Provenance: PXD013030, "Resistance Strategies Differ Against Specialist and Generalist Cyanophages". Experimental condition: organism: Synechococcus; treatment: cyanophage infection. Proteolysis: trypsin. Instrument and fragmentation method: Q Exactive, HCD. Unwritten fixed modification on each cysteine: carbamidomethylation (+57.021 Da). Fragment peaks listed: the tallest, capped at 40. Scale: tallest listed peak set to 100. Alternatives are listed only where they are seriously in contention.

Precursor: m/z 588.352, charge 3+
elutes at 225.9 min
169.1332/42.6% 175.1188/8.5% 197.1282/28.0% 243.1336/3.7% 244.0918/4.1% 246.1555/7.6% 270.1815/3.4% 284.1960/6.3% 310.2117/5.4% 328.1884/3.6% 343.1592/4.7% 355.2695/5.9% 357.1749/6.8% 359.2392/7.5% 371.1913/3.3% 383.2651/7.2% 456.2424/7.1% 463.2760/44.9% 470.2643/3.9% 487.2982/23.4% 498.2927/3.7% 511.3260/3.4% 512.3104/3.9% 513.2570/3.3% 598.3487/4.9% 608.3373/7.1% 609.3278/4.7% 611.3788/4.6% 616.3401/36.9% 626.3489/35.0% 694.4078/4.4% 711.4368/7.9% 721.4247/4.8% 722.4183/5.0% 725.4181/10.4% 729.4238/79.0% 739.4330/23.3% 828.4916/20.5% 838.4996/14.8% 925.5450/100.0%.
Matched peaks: 175.1188 is y1 +R, 246.1555 is y2 +A, 359.2392 is y3 +I, 487.2982 is y4 +Q, 616.3401 is y5 +E, 729.4238 is y6 +L, 828.4916 is y7 +V, 925.5450 is y8 +P, 463.2760 is y8²⁺, 284.1960 is b3 +IGL, 383.2651 is b4 +V, 511.3260 is b5 +Q, 626.3489 is b6 +D, 739.4330 is b7 +L, 838.4996 is b8 +V, 608.3373 is b6-H2O, 609.3278 is b6-NH3, 721.4247 is b7-H2O, 355.2695 is a4, 711.4368 is a7, 169.1332 is int(VP-CO), 197.1282 is int(VP), 243.1336 is int(LE), 244.0918 is int(QD), 270.1815 is int(GLV), 310.2117 is int(LVP), 328.1884 is int(DLV), 343.1592 is int(VQD), 357.1749 is int(QDL), 371.1913 is int(LEQ), 456.2424 is int(LVQD)
Possible sequences:
1. IGLVQDLVPVLEQIAR, firm, 99%
Chemical formula: C80H139N21O23 | Cleavages seen: 13 of 15 | Precursor neutral mass: 1762.034 Da | Stretches of unproven order: I1-L3